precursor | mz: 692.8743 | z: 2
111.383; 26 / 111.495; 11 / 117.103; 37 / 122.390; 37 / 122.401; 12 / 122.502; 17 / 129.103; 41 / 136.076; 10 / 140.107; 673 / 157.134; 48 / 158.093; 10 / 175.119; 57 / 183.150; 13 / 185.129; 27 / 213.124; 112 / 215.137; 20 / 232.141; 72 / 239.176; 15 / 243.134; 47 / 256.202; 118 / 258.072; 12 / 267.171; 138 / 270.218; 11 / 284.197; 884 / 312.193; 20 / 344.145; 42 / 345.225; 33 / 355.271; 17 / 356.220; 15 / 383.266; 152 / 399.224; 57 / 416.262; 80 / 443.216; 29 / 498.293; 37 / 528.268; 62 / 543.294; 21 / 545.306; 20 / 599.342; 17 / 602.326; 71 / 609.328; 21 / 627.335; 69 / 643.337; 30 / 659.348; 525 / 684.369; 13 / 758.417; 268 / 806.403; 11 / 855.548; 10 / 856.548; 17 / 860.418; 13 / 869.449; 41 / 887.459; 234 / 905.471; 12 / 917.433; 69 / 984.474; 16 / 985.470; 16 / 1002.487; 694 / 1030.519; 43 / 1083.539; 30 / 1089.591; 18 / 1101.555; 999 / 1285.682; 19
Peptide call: VK(prop)VDEVGGEALGR
P(correct): 90%
Theoretical neutral mass: 1383.7358 Da | Error: -1.3 ppm | Explained intensity: 79% | Bond coverage: 12 of 12 | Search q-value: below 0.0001 | Measured neutral mass: 1383.734 Da
Assigned peaks: y1 (175.119); y2 (232.141); y3 (345.225); y4 (416.262); y5 (545.306); y6 (602.326); y7 (659.348); y8 (758.417); y9 (887.459); y10 (1002.487); y11 (1101.555); y12 (1285.682); y12^2+ (643.337); b2 (284.197); b3 (383.266); b4 (498.293); b5 (627.335); y1-17 (158.093); y9-18 (869.449); y10-18 (984.474); y11-18 (1083.539); b2-17 (267.171); b5-18 (609.328); a2 (256.202); a3 (355.271); a5 (599.342); precursor-17^2+ (684.369); int. AL-28 (157.134); int. AL (185.129); int. VDE (344.145); int. K(prop)VD (399.224); int. VDEV (443.216); int. K(prop)VDE (528.268); y10-18 isotope (985.470)

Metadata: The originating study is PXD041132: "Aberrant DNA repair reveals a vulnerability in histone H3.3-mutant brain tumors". Sample species: Homo sapiens. Sample conditions: strain: U2OS; material: cells (histone gel bands from total extract). The digestion used trypsin. Fragmentation was carried out by HCD, with Q Exactive HF as the instrument.